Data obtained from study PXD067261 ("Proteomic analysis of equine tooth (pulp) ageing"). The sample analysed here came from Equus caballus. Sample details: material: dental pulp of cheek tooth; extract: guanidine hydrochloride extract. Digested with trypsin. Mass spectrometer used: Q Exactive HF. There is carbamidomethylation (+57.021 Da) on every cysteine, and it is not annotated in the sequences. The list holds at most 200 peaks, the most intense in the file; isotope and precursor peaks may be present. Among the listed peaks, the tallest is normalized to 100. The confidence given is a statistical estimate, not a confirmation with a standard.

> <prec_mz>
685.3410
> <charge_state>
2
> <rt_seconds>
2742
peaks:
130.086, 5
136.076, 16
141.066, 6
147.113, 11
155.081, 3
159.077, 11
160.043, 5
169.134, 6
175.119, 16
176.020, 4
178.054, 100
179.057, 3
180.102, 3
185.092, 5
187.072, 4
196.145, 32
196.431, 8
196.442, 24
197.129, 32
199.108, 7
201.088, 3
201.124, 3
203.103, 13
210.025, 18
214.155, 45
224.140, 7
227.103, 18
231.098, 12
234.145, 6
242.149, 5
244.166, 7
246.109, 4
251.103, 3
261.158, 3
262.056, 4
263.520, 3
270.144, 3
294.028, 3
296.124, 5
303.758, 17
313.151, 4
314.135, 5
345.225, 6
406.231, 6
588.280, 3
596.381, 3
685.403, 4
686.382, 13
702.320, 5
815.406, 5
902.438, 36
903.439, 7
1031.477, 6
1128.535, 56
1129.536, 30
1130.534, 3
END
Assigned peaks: 1128.535 y9, 214.155 a2, 902.438 y7, 1129.536 y9 13C, 136.076 Imm-Y, 175.119 y1, 224.140 b2-H2O, 903.439 y7 13C, 1031.477 y8, 296.124 internal-PES-H2O, 815.406 y6, 314.135 internal-PES, 242.149 b2, 702.320 y5, 588.280 y4, 1130.534 y9 13C2
What it could be: {"QLPESLNSYYR": "99%"}
Mass error: +0.0 ppm; Share of listed intensity explained: 37%; Bond coverage: 7 of 10; Protein: Ceruloplasmin (CP, F6PQ46); Protein positions: 719-729; Species: Equus caballus